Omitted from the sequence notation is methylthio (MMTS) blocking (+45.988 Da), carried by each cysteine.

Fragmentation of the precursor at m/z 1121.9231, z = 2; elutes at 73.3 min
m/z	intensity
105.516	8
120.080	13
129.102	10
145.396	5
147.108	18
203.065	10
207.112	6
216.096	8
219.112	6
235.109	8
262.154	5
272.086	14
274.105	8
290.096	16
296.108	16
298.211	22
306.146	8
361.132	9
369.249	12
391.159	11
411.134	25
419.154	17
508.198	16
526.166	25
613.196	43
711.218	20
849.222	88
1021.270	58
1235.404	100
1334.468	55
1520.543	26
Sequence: SDSFAQSWVITGDSCSDDCK (high)
Elemental formula: C90H135N23O36S4 | Matched intensity: 83% | Cleavages seen: 12 of 19 | Measured neutral mass: 2241.832 Da | Specificity: one end was not made by the enzyme
Ion assignments: 296.108 [y2]; 411.134 [y3]; 526.166 [y4]; 613.196 [y5]; 849.222 [y7]; 1021.270 [y9]; 1235.404 [y11]; 1334.468 [y12]; 1520.543 [y13]; 203.065 [b2]; 290.096 [b3]; 508.198 [b5]; 129.102 [y1-H2O]; 272.086 [b3-H2O]; 419.154 [b4-H2O]; 216.096 [internal QS]; 219.112 [internal FA]; 274.105 [internal TGD]; 306.146 [internal SFA]; 361.132 [internal TGDS]; 120.080 [F immonium]

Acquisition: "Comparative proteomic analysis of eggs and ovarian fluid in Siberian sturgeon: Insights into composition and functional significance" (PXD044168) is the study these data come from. Sample source (organism): Acipenser baerii. Protein digestion was performed with trypsin. Instrument used: Orbitrap Exploris 480.